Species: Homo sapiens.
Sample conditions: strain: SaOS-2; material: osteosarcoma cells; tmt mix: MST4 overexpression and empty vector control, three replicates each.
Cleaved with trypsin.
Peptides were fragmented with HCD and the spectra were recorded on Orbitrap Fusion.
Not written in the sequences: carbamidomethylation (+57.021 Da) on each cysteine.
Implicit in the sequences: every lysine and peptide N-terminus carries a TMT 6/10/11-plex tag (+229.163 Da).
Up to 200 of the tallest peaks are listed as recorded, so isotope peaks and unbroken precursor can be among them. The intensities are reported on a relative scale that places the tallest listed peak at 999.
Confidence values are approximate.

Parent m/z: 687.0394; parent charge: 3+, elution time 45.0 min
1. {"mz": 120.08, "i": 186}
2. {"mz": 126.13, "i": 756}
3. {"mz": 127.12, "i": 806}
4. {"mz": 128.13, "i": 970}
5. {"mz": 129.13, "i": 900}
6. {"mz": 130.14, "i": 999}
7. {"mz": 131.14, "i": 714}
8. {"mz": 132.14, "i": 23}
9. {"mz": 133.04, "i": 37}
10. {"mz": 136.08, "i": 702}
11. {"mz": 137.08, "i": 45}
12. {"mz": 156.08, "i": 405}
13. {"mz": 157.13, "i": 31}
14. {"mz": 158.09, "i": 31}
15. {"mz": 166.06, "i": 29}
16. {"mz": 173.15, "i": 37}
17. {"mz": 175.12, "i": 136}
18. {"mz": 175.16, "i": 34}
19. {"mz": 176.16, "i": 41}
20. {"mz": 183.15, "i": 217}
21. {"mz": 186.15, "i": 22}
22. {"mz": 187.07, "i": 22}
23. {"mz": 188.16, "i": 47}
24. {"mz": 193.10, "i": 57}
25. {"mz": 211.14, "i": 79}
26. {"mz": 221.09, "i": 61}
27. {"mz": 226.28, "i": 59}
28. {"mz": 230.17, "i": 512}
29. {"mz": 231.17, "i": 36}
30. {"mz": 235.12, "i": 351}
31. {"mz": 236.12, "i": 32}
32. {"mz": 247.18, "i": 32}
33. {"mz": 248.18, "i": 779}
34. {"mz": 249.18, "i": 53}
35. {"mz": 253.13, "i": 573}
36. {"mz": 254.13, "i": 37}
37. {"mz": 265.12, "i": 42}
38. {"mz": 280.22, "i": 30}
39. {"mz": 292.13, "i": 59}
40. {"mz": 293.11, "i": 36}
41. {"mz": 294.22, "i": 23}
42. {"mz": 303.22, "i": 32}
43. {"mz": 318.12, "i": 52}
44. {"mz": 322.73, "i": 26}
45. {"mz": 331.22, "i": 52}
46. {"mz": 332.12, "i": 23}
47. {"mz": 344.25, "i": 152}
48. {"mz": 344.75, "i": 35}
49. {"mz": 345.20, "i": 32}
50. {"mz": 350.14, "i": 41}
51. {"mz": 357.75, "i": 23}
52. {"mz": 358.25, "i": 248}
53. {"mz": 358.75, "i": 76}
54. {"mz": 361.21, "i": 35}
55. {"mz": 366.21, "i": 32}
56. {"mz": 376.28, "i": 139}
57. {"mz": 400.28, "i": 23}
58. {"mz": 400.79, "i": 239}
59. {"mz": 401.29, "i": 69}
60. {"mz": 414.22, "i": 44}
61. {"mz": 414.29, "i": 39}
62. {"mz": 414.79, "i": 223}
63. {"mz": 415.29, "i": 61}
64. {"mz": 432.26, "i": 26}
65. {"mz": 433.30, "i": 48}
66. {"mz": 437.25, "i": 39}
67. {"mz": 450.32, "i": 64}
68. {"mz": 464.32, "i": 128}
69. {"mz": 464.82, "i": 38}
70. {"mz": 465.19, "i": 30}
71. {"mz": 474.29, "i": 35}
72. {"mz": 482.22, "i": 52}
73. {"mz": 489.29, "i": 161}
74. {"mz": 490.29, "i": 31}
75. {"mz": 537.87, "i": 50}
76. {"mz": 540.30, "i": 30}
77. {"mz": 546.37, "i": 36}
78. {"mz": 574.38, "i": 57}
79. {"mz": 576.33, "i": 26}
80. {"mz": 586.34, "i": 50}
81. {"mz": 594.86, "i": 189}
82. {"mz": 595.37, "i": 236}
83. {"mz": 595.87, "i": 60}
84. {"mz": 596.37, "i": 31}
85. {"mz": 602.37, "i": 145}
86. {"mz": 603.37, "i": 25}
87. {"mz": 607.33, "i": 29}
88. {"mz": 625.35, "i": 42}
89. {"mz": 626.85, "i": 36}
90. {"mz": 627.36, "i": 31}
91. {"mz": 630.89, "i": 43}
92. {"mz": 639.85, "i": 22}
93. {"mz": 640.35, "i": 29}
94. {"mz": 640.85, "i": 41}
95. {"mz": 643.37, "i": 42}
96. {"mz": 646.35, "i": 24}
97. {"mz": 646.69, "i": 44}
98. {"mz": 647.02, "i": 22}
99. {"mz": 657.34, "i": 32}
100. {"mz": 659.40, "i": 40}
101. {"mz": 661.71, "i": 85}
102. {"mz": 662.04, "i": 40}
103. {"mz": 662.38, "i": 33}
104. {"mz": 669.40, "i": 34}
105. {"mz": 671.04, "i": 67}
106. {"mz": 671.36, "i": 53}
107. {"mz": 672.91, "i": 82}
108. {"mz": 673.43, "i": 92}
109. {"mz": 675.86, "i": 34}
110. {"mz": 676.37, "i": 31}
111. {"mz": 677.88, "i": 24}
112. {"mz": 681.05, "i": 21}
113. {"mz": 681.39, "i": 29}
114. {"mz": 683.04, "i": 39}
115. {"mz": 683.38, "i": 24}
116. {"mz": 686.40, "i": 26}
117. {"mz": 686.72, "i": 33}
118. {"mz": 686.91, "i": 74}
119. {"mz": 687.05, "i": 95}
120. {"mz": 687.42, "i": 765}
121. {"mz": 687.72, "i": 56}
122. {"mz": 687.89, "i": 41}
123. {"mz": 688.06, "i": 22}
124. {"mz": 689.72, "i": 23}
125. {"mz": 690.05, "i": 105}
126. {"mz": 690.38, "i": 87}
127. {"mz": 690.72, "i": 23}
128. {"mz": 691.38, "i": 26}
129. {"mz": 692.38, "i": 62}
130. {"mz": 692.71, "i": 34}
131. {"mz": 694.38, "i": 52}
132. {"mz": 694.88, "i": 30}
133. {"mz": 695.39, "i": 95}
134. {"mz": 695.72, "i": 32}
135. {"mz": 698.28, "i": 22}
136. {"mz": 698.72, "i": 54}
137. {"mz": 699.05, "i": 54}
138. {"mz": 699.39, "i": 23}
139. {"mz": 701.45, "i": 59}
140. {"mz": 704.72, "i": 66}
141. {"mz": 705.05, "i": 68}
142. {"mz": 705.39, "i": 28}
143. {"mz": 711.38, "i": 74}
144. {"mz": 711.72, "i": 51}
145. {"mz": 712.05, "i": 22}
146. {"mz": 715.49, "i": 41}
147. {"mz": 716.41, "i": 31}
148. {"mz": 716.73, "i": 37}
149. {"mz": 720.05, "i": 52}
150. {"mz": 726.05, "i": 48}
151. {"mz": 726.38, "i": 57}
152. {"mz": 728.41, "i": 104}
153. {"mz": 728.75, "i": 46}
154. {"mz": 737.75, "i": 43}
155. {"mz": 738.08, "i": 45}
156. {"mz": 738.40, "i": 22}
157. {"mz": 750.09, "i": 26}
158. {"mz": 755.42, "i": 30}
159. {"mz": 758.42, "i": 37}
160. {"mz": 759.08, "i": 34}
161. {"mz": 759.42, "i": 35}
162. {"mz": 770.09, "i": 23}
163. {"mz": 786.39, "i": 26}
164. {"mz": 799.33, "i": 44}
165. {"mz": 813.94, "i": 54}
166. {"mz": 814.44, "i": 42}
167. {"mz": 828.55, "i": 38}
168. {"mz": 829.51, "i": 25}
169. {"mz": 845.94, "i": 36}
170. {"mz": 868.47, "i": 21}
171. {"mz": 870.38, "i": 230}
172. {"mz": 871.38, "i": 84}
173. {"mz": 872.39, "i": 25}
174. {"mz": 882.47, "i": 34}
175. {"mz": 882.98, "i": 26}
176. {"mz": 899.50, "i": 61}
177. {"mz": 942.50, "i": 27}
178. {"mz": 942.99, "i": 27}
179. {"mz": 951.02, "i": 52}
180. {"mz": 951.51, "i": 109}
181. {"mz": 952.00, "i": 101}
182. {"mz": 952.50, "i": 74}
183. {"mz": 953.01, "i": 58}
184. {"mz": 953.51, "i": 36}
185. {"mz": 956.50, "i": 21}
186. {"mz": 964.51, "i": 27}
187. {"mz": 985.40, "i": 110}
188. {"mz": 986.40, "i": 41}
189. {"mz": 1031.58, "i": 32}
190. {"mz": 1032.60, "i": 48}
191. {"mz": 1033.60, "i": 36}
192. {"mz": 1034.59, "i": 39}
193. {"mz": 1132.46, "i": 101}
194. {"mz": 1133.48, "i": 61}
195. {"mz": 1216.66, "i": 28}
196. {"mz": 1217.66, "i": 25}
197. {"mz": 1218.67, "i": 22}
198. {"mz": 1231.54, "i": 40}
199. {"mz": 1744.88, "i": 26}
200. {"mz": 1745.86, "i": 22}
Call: KGAIVFN[Deamidated]ATSEFCR
Certainty: 0.99
Alternatives: -
PTMs: deamidation on N7; Intensity explained: 43%; Cleavages seen: 11 of 13; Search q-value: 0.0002; From protein: U4/U6.U5 tri-snRNP-associated protein 1 (SART1, O43290); Order not shown by the fragments: S10-E11, F12-C13
Fragment annotation: 120.08 -> Imm-F, 126.13 -> reporter, 127.12 -> reporter, 128.13 -> reporter, 129.13 -> reporter, 130.14 -> reporter, 131.14 -> reporter, 132.14 -> reporter+i, 133.04 -> Imm-C(cam), 158.09 -> y1-NH3, 175.12 -> y1, 230.17 -> cleaved tag, 231.17 -> cleaved tag+i, 294.22 -> b1²⁺, 318.12 -> y2-NH3, 322.73 -> b2²⁺, 358.25 -> b3²⁺, 358.75 -> b3²⁺+i, 414.79 -> b4²⁺, 415.29 -> b4²⁺+i, 464.32 -> b5²⁺, 464.82 -> b5²⁺+i, 465.19 -> y3-NH3, 482.22 -> y3, 595.37 -> b7²⁺, 595.87 -> b7²⁺+i, 596.37 -> b7²⁺+2i, 630.89 -> b8²⁺, 672.91 -> b9-NH3²⁺, 698.28 -> y5, 715.49 -> b3, 716.41 -> b10-NH3²⁺, 799.33 -> y6, 870.38 -> y7, 871.38 -> y7+i, 942.99 -> b13²⁺, 985.40 -> y8, 986.40 -> y8+i, 1132.46 -> y9, 1133.48 -> y9+i, 1231.54 -> y10